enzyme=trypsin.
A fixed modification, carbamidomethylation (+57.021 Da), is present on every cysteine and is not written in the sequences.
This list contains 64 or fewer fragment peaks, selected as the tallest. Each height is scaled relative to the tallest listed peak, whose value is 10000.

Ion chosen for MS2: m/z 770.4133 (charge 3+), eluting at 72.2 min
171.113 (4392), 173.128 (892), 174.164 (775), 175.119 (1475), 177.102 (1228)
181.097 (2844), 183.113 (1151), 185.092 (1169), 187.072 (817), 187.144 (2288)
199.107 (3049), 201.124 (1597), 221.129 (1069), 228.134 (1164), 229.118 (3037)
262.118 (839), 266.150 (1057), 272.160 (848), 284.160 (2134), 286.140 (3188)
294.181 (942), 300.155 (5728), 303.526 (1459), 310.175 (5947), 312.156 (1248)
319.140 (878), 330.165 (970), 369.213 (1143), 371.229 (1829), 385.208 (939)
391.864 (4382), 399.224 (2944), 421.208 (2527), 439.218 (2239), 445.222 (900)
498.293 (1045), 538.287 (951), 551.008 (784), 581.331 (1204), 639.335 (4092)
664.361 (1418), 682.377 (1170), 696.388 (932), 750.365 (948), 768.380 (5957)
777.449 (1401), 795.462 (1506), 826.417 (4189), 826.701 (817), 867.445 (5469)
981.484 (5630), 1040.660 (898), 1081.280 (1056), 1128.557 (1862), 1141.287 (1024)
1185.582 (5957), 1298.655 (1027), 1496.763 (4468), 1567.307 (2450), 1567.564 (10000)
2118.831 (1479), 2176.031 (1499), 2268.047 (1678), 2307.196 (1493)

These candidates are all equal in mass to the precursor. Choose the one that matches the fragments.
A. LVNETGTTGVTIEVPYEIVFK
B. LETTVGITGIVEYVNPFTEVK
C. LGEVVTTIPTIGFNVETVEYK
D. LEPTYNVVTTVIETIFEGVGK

Best fit: C

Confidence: 99%
Fragment ions: 171.113 b2 | 173.128 internal VT-CO | 181.097 internal PT-H2O | 183.113 internal VT-H2O | 187.072 internal GE | 199.107 internal PT | 201.124 internal VT | 229.118 internal EV | 262.118 internal FN | 272.160 a3 | 286.140 internal GEV | 300.155 b3 | 310.175 y2 | 312.156 internal VET-H2O | 319.140 internal GFN | 330.165 internal VET | 369.213 internal PTIG | 371.229 a4 | 385.208 internal GEVV | 399.224 b4 | 421.208 y3-H2O | 439.218 y3 | 498.293 b5 | 538.287 y4 | 581.331 b6-H2O | 639.335 y5 | 682.377 b7-H2O | 750.365 y6-H2O | 768.380 y6 | 795.462 b8-H2O | 867.445 y7 | 981.484 y8 | 1128.557 y9 | 1185.582 y10 | 1298.655 y11 | 1496.763 y13